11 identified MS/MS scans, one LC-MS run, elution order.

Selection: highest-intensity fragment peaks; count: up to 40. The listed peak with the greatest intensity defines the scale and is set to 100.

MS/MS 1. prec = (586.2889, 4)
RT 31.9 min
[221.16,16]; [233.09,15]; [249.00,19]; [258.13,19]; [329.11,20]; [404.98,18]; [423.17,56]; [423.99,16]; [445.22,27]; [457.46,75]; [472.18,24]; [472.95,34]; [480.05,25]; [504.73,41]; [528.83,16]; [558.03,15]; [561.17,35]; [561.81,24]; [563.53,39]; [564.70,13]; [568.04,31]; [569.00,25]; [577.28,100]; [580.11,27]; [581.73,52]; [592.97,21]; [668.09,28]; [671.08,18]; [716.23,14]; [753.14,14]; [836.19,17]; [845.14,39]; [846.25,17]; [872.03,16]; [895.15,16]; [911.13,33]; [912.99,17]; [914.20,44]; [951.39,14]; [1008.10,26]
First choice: ATHAVIGGEGNGGVIYPESHYGR via the M+1 peak
Reliability: 90%
Close rivals: nothing close
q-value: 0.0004
Identified fragments:
[221.16,16] unknown; [233.09,15] unknown; [249.00,19] unknown; [258.13,19] unknown; [329.11,20] unknown; [404.98,18] unknown; [423.17,56] y7 2+; [423.99,16] unknown; [445.22,27] unknown; [457.46,75] unknown; [472.18,24] unknown; [472.95,34] unknown; [480.05,25] b5; [504.73,41] y8 2+ or b11 2+; [528.83,16] unknown; [558.03,15] unknown; [561.17,35] b13 2+; [561.81,24] unknown; [563.53,39] unknown; [564.70,13] unknown; [568.04,31] unknown; [569.00,25] unknown; [577.28,100] unknown; [580.11,27] unknown; [581.73,52] unknown; [592.97,21] b6; [668.09,28] y12 2+; [671.08,18] unknown; [716.23,14] unknown; [753.14,14] y14 2+; [836.19,17] b9; [845.14,39] y7; [846.25,17] unknown; [872.03,16] unknown; [895.15,16] unknown; [911.13,33] unknown; [912.99,17] unknown; [914.20,44] unknown; [951.39,14] unknown; [1008.10,26] y8

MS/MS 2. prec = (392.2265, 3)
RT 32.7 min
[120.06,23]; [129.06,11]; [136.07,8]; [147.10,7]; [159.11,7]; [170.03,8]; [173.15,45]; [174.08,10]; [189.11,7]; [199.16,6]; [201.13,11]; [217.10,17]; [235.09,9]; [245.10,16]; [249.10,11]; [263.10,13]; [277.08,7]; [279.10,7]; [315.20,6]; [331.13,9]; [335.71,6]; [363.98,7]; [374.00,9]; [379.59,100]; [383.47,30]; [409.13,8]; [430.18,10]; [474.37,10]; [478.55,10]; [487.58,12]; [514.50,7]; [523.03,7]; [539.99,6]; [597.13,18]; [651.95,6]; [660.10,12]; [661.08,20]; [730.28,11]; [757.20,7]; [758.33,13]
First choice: SIDTPPFIRK via the M+1 peak
Reliability: 99%
Close rivals: nothing close
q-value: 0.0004
Identified fragments:
[120.06,23] imm F; [129.06,11] y1-H2O; [136.07,8] unknown; [147.10,7] y1; [159.11,7] unknown; [170.03,8] unknown; [173.15,45] a2; [174.08,10] unknown; [189.11,7] unknown; [199.16,6] unknown; [201.13,11] b2; [217.10,17] unknown; [235.09,9] unknown; [245.10,16] unknown; [249.10,11] unknown; [263.10,13] unknown; [277.08,7] unknown; [279.10,7] unknown; [315.20,6] unknown; [331.13,9] y5 2+; [335.71,6] unknown; [363.98,7] unknown; [374.00,9] unknown; [379.59,100] b7 2+ or y6 2+; [383.47,30] unknown; [409.13,8] unknown; [430.18,10] y7 2+; [474.37,10] unknown; [478.55,10] unknown; [487.58,12] y8 2+; [514.50,7] unknown; [523.03,7] unknown; [539.99,6] unknown; [597.13,18] unknown; [651.95,6] unknown; [660.10,12] unknown; [661.08,20] unknown; [730.28,11] unknown; [757.20,7] unknown; [758.33,13] b7

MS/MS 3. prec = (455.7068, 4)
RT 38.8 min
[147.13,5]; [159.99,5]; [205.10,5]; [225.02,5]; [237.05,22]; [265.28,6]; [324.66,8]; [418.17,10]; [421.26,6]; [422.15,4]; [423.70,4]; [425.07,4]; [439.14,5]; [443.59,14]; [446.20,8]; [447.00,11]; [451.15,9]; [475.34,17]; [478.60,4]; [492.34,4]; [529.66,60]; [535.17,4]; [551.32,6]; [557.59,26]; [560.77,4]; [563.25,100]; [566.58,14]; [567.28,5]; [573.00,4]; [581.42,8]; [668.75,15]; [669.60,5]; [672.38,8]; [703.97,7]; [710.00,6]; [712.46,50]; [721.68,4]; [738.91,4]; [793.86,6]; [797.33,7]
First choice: MTYSHEVEHMC[Nethylmaleimide]VVK via the M+2 peak
Reliability: 99%
Close rivals: nothing close
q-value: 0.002
Identified fragments:
[147.13,5] y1; [159.99,5] unknown; [205.10,5] a2; [225.02,5] unknown; [237.05,22] unknown; [265.28,6] unknown; [324.66,8] unknown; [418.17,10] unknown; [421.26,6] y6 2+; [422.15,4] unknown; [423.70,4] unknown; [425.07,4] unknown; [439.14,5] unknown; [443.59,14] unknown; [446.20,8] y10 3+; [447.00,11] unknown; [451.15,9] precursor-H2O 4+; [475.34,17] unknown; [478.60,4] unknown; [492.34,4] unknown; [529.66,60] y12 3+; [535.17,4] y8 2+; [551.32,6] unknown; [557.59,26] unknown; [560.77,4] unknown; [563.25,100] y13 3+; [566.58,14] unknown; [567.28,5] unknown; [573.00,4] unknown; [581.42,8] unknown; [668.75,15] y10 2+; [669.60,5] unknown; [672.38,8] unknown; [703.97,7] unknown; [710.00,6] unknown; [712.46,50] unknown; [721.68,4] unknown; [738.91,4] unknown; [793.86,6] unknown; [797.33,7] unknown

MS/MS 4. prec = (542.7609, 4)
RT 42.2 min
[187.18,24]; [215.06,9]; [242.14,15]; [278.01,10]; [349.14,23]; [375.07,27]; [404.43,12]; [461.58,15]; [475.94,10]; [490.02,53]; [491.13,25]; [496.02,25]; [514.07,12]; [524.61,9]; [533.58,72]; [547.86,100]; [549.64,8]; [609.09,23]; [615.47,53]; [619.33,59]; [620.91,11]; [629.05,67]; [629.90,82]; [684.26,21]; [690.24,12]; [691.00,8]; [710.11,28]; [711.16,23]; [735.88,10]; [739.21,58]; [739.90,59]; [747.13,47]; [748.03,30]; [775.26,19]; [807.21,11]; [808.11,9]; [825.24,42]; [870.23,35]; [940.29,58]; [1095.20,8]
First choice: ITGRPHGLFDYYGAEDAER via the M+1 peak
Reliability: 99%
Close rivals: nothing close
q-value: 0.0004
Identified fragments:
[187.18,24] unknown; [215.06,9] b2; [242.14,15] unknown; [278.01,10] unknown; [349.14,23] unknown; [375.07,27] y3; [404.43,12] unknown; [461.58,15] unknown; [475.94,10] unknown; [490.02,53] y4; [491.13,25] unknown; [496.02,25] unknown; [514.07,12] unknown; [524.61,9] unknown; [533.58,72] unknown; [547.86,100] b10 2+; [549.64,8] unknown; [609.09,23] unknown; [615.47,53] unknown; [619.33,59] y5; [620.91,11] unknown; [629.05,67] b11 2+; [629.90,82] unknown; [684.26,21] unknown; [690.24,12] y6; [691.00,8] unknown; [710.11,28] unknown; [711.16,23] unknown; [735.88,10] unknown; [739.21,58] b13 2+; [739.90,59] unknown; [747.13,47] y7; [748.03,30] y7 isotope; [775.26,19] b14 2+; [807.21,11] unknown; [808.11,9] unknown; [825.24,42] unknown; [870.23,35] y15 2+; [940.29,58] unknown; [1095.20,8] unknown

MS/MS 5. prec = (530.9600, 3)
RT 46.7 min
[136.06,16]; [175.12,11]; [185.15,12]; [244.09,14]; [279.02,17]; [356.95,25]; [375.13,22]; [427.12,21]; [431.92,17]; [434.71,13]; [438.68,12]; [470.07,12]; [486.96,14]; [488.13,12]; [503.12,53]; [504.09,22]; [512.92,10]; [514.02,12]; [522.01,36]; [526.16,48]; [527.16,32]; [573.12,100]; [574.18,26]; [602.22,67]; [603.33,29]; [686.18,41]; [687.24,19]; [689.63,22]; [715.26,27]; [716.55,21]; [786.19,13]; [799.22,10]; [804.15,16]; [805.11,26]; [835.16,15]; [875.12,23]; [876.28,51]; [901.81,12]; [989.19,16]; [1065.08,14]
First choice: RAQAVYDALVAEGVK via the M+1 peak
Reliability: 99%
Close rivals: nothing close
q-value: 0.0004
Identified fragments:
[136.06,16] imm Y; [175.12,11] unknown; [185.15,12] unknown; [244.09,14] unknown; [279.02,17] unknown; [356.95,25] unknown; [375.13,22] unknown; [427.12,21] b4; [431.92,17] unknown; [434.71,13] unknown; [438.68,12] b8 2+; [470.07,12] unknown; [486.96,14] unknown; [488.13,12] unknown; [503.12,53] y5; [504.09,22] y5 isotope; [512.92,10] unknown; [514.02,12] unknown; [522.01,36] unknown; [526.16,48] b5; [527.16,32] unknown; [573.12,100] y11-H2O 2+; [574.18,26] unknown; [602.22,67] y6; [603.33,29] y6 isotope; [686.18,41] unknown; [687.24,19] unknown; [689.63,22] unknown; [715.26,27] y7; [716.55,21] unknown; [786.19,13] y8 or b7-H2O; [799.22,10] unknown; [804.15,16] b7; [805.11,26] unknown; [835.16,15] unknown; [875.12,23] unknown; [876.28,51] unknown; [901.81,12] unknown; [989.19,16] unknown; [1065.08,14] unknown

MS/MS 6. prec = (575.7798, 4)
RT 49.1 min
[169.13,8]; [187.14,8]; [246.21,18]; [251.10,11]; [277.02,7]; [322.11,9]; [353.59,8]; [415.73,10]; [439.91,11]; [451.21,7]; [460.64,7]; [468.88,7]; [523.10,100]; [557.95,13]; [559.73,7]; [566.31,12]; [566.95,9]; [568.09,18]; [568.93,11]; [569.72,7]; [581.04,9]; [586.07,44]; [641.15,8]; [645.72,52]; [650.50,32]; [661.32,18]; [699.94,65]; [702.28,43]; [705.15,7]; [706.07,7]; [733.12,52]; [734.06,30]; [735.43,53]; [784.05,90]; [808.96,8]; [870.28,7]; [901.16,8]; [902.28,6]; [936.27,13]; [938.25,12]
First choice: LHATYFPAVEDGEHGNISDVK via the M+1 peak
Reliability: 99%
Close rivals: nothing close
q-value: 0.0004
Identified fragments:
[169.13,8] unknown; [187.14,8] unknown; [246.21,18] y2; [251.10,11] b2; [277.02,7] unknown; [322.11,9] b3; [353.59,8] unknown; [415.73,10] b7 2+; [439.91,11] unknown; [451.21,7] b8 2+; [460.64,7] unknown; [468.88,7] unknown; [523.10,100] y15 3+; [557.95,13] unknown; [559.73,7] unknown; [566.31,12] unknown; [566.95,9] unknown; [568.09,18] b5-H2O; [568.93,11] unknown; [569.72,7] unknown; [581.04,9] unknown; [586.07,44] y11 2+ or b5; [641.15,8] y12-H2O 2+ or b18-H2O 3+; [645.72,52] unknown; [650.50,32] y12 2+; [661.32,18] unknown; [699.94,65] y13 2+; [702.28,43] unknown; [705.15,7] unknown; [706.07,7] unknown; [733.12,52] b6; [734.06,30] b6 isotope; [735.43,53] y14 2+; [784.05,90] y15 2+; [808.96,8] unknown; [870.28,7] b16 2+; [901.16,8] b8; [902.28,6] unknown; [936.27,13] unknown; [938.25,12] unknown

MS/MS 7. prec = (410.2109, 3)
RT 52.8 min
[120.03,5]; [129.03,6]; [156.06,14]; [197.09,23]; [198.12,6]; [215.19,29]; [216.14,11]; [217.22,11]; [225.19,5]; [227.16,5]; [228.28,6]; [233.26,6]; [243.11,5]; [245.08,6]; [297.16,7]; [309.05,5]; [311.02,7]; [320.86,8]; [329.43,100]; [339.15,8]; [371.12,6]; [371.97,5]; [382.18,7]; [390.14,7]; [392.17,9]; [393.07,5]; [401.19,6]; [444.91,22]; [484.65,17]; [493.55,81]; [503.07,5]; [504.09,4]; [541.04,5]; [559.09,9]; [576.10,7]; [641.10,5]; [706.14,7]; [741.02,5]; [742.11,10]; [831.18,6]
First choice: EIPFTHLYAH via the M+1 peak
Reliability: 99%
Close rivals: nothing close
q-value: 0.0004
Identified fragments:
[120.03,5] imm F; [129.03,6] unknown; [156.06,14] y1; [197.09,23] unknown; [198.12,6] unknown; [215.19,29] a2; [216.14,11] unknown; [217.22,11] unknown; [225.19,5] b2-H2O; [227.16,5] y2; [228.28,6] unknown; [233.26,6] unknown; [243.11,5] b2; [245.08,6] unknown; [297.16,7] unknown; [309.05,5] unknown; [311.02,7] unknown; [320.86,8] y5 2+; [329.43,100] y8 3+; [339.15,8] unknown; [371.12,6] y6 2+; [371.97,5] unknown; [382.18,7] unknown; [390.14,7] y3; [392.17,9] unknown; [393.07,5] unknown; [401.19,6] unknown; [444.91,22] y7 2+; [484.65,17] unknown; [493.55,81] y8 2+; [503.07,5] unknown; [504.09,4] unknown; [541.04,5] unknown; [559.09,9] unknown; [576.10,7] unknown; [641.10,5] unknown; [706.14,7] unknown; [741.02,5] unknown; [742.11,10] unknown; [831.18,6] unknown

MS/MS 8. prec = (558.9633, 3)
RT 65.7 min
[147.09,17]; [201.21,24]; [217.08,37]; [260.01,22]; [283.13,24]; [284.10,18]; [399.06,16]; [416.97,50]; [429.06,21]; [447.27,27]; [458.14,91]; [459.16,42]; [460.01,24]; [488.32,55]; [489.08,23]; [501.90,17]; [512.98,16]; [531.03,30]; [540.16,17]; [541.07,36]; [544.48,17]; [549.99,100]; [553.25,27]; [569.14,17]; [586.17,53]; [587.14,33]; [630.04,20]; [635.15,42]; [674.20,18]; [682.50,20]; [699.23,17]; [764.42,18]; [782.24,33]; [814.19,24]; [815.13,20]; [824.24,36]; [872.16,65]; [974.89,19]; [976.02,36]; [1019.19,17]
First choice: FYQHNGIDLQGIIR via the M+1 peak
Reliability: 98%
Close rivals: nothing close
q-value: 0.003
Identified fragments:
[147.09,17] unknown; [201.21,24] y3 2+; [217.08,37] unknown; [260.01,22] unknown; [283.13,24] a2; [284.10,18] unknown; [399.06,16] unknown; [416.97,50] unknown; [429.06,21] unknown; [447.27,27] unknown; [458.14,91] y4; [459.16,42] unknown; [460.01,24] unknown; [488.32,55] b8 2+; [489.08,23] unknown; [501.90,17] unknown; [512.98,16] unknown; [531.03,30] unknown; [540.16,17] unknown; [541.07,36] unknown; [544.48,17] b9 2+; [549.99,100] y10 2+; [553.25,27] unknown; [569.14,17] y5-NH3; [586.17,53] y5; [587.14,33] unknown; [630.04,20] unknown; [635.15,42] unknown; [674.20,18] unknown; [682.50,20] y12 2+; [699.23,17] y6; [764.42,18] unknown; [782.24,33] unknown; [814.19,24] y7; [815.13,20] unknown; [824.24,36] unknown; [872.16,65] unknown; [974.89,19] unknown; [976.02,36] unknown; [1019.19,17] unknown

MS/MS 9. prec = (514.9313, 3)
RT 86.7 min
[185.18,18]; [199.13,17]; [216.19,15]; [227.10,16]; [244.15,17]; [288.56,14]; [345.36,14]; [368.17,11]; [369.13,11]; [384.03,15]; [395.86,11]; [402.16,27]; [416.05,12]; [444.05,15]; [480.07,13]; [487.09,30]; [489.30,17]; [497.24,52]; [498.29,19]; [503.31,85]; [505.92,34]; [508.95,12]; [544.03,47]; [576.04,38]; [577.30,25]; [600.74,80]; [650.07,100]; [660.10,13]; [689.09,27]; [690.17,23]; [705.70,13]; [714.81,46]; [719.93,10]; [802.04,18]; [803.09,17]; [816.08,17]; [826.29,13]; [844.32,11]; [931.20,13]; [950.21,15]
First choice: NEVIHFLLSNC[Nethylmaleimide]K via the M+1 peak
Reliability: 99%
Close rivals: nothing close
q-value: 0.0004
Identified fragments:
[185.18,18] unknown; [199.13,17] unknown; [216.19,15] unknown; [227.10,16] unknown; [244.15,17] unknown; [288.56,14] unknown; [345.36,14] unknown; [368.17,11] unknown; [369.13,11] unknown; [384.03,15] unknown; [395.86,11] unknown; [402.16,27] y6 2+; [416.05,12] unknown; [444.05,15] unknown; [480.07,13] unknown; [487.09,30] unknown; [489.30,17] unknown; [497.24,52] unknown; [498.29,19] unknown; [503.31,85] unknown; [505.92,34] unknown; [508.95,12] unknown; [544.03,47] y8 2+; [576.04,38] y4; [577.30,25] unknown; [600.74,80] y9 2+; [650.07,100] y10 2+; [660.10,13] unknown; [689.09,27] y5; [690.17,23] unknown; [705.70,13] unknown; [714.81,46] y11 2+; [719.93,10] unknown; [802.04,18] unknown; [803.09,17] unknown; [816.08,17] unknown; [826.29,13] unknown; [844.32,11] unknown; [931.20,13] unknown; [950.21,15] unknown

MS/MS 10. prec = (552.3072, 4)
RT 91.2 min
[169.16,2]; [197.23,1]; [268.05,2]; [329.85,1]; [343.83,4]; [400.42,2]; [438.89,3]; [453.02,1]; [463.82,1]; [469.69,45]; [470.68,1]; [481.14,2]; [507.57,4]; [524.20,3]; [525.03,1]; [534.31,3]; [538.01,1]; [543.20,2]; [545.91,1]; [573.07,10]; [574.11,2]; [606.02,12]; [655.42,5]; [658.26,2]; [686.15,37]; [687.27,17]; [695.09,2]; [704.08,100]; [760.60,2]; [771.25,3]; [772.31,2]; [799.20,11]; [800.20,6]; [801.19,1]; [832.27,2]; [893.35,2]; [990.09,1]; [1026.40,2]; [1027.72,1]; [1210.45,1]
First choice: RDPFGLIPVALGHEGTGEIVK via the M+1 peak
Reliability: 90%
Close rivals: nothing close
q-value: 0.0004
Identified fragments:
[169.16,2] unknown; [197.23,1] unknown; [268.05,2] unknown; [329.85,1] unknown; [343.83,4] unknown; [400.42,2] unknown; [438.89,3] unknown; [453.02,1] unknown; [463.82,1] unknown; [469.69,45] y14 3+; [470.68,1] unknown; [481.14,2] unknown; [507.57,4] unknown; [524.20,3] unknown; [525.03,1] unknown; [534.31,3] unknown; [538.01,1] unknown; [543.20,2] unknown; [545.91,1] unknown; [573.07,10] b5; [574.11,2] b5 isotope; [606.02,12] y12 2+; [655.42,5] y13 2+; [658.26,2] a6; [686.15,37] b6; [687.27,17] unknown; [695.09,2] unknown; [704.08,100] y14 2+; [760.60,2] y15 2+; [771.25,3] unknown; [772.31,2] unknown; [799.20,11] b7; [800.20,6] b7 isotope; [801.19,1] unknown; [832.27,2] y8; [893.35,2] unknown; [990.09,1] unknown; [1026.40,2] y10; [1027.72,1] unknown; [1210.45,1] y12

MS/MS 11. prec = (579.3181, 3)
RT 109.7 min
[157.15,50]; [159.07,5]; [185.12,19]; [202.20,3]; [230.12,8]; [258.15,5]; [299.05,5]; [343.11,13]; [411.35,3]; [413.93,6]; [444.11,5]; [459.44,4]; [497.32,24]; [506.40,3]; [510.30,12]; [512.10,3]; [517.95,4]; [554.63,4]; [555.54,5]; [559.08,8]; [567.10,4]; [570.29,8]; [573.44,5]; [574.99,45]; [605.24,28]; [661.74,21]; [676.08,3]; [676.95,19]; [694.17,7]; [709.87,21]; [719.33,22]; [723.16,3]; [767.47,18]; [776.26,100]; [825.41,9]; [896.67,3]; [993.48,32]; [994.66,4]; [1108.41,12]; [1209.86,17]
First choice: AINDLTDPAMLAHLLK
Reliability: 99%
Close rivals: nothing close
Mass error: -0.8 ppm | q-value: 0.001 | Cleavage: one end was not made by the enzyme
Identified fragments:
[157.15,50] a2; [159.07,5] unknown; [185.12,19] b2; [202.20,3] unknown; [230.12,8] unknown; [258.15,5] unknown; [299.05,5] b3; [343.11,13] unknown; [411.35,3] unknown; [413.93,6] b4; [444.11,5] unknown; [459.44,4] unknown; [497.32,24] y9 2+; [506.40,3] unknown; [510.30,12] y4; [512.10,3] unknown; [517.95,4] y14 3+; [554.63,4] y10 2+; [555.54,5] unknown; [559.08,8] unknown; [567.10,4] unknown; [570.29,8] unknown; [573.44,5] precursor-H2O 3+; [574.99,45] unknown; [605.24,28] y11 2+; [661.74,21] y12 2+; [676.08,3] unknown; [676.95,19] unknown; [694.17,7] y6; [709.87,21] unknown; [719.33,22] y13 2+; [723.16,3] unknown; [767.47,18] y14-H2O 2+; [776.26,100] y14 2+; [825.41,9] y7; [896.67,3] y8; [993.48,32] y9; [994.66,4] y9 isotope; [1108.41,12] y10; [1209.86,17] y11

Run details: The digesting enzyme was trypsin. Instrument = Orbitrap Fusion Lumos; fragmentation = HCD. Fragment m/z values are accurate only to about 0.5.